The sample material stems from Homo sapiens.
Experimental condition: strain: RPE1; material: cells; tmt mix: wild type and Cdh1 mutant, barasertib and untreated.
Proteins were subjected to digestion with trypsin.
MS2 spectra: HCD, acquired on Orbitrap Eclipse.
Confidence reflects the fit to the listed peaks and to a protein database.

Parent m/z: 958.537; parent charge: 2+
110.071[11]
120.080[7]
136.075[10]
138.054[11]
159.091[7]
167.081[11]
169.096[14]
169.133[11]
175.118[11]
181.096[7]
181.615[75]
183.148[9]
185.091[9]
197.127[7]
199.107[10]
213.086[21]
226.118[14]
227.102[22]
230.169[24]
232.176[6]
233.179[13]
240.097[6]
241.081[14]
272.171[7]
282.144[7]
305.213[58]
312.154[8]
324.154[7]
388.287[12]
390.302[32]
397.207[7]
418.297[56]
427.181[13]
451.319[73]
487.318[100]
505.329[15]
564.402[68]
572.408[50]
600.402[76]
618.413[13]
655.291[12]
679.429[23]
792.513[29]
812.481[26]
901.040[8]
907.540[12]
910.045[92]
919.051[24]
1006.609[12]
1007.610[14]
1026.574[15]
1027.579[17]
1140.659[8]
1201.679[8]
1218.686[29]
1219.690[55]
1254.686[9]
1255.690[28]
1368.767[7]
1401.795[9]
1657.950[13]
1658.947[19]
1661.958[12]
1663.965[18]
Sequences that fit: {"(tmtpro)-IS(ph)IPDVDLDLK(tmtpro)": "99%"}
Elemental formula: C71[13C]14H145N14[15N]4O28P; Monoisotopic mass: 1915.0564 Da; Bonds covered: 8 of 10; Source protein: Neuroblast differentiation-associated protein AHNAK (AHNAK, Q09666); Position in protein: 4849-4859; Organism: Homo sapiens; Observed mass: 1915.059 Da
Ions assigned: 305.213 -> whole tag, 312.154 -> int(PDV), 390.302 -> a1, 418.297 -> b1, 427.181 -> int(PDVD), 451.319 -> y1, 487.318 -> b2-H3PO4, 564.402 -> y2, 600.402 -> b3-H3PO4, 655.291 -> int(PDVDLD), 679.429 -> y3, 792.513 -> y4, 812.481 -> b5-H3PO4, 907.540 -> y5, 1006.609 -> y6, 1007.610 -> y6+i, 1026.574 -> b7-H3PO4, 1027.579 -> b7-H3PO4+i, 1218.686 -> y8, 1254.686 -> b9-H3PO4